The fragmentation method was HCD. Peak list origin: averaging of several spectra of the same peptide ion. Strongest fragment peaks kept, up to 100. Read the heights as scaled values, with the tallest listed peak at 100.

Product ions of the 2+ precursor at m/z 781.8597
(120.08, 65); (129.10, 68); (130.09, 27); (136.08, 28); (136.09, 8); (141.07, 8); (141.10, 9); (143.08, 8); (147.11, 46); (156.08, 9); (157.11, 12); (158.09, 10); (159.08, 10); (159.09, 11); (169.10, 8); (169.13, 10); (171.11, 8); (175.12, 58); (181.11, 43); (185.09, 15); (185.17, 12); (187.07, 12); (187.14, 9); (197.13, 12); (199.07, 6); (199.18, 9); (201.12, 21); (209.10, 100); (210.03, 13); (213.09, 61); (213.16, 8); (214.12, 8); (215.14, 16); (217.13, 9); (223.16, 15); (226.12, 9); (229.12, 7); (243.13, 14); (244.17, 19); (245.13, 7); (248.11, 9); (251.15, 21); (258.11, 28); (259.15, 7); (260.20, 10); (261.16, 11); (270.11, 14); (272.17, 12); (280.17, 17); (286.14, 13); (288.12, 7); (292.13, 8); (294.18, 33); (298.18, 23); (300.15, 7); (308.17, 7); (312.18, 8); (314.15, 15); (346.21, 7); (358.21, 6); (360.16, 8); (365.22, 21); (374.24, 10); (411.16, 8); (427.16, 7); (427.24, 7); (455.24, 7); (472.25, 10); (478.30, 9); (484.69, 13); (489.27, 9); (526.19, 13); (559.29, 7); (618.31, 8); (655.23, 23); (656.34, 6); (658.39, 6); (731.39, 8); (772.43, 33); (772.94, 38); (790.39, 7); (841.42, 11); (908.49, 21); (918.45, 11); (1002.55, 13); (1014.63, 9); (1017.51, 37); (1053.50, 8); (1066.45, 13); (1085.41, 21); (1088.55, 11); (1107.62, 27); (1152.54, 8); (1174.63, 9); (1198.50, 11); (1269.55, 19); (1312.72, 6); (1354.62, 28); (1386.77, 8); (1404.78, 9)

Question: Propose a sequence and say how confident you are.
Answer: HASDDEPFS(fo)ALAFK
Confidence: confident
Other possibilities: n/a

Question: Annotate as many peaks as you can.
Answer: 120.08 [imm(F)], 129.10 [y(1)-H2O], 130.09 [y(1)-NH3], 147.11 [y(1)], 181.11 [a(2)], 209.10 [b(2)], 294.18 [y(2)], 300.15 [int. S(fo)AL], 360.16 [int. PFS(fo)], 365.22 [y(3)], 411.16 [b(4)], 478.30 [y(4)], 526.19 [b(5)], 655.23 [b(6)], 908.49 [y(8)], 1085.41 [b(10)], 1198.50 [b(11)], 1269.55 [b(12)], 1354.62 [y(12)]